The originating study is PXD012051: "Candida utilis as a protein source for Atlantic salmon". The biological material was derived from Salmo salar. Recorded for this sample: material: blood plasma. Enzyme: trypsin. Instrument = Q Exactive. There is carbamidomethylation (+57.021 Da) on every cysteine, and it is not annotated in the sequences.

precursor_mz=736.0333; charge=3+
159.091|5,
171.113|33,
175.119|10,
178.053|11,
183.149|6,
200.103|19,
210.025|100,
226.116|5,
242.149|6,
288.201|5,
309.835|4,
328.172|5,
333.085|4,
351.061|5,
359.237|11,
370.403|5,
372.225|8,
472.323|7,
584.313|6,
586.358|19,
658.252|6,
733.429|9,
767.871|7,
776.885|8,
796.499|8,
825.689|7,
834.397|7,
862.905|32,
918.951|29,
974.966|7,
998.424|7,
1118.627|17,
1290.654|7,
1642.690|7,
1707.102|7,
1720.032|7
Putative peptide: AVAQLGDCTGDKEQNFLALR (fairly confident)
Elemental formula: C93H152N28O32S | Calculated monoisotopic mass: 2205.0848 Da | Bond coverage: 9 of 19 | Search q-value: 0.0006 | Protein: Apolipoprotein B-100 isoform X1 (apobb.1, A0A1S3M8X5) | Residues: 456-475 | Measured neutral mass: 2205.078 Da
Fragment matches: b2 at 171.113, y16(2+) at 918.951, y9 at 1118.627, y3 at 359.237, y1 at 175.119, y6 at 733.429, y13-NH3(2+) at 767.871, y4 at 472.323, b3 at 242.149, y2 at 288.201, int GDC at 333.085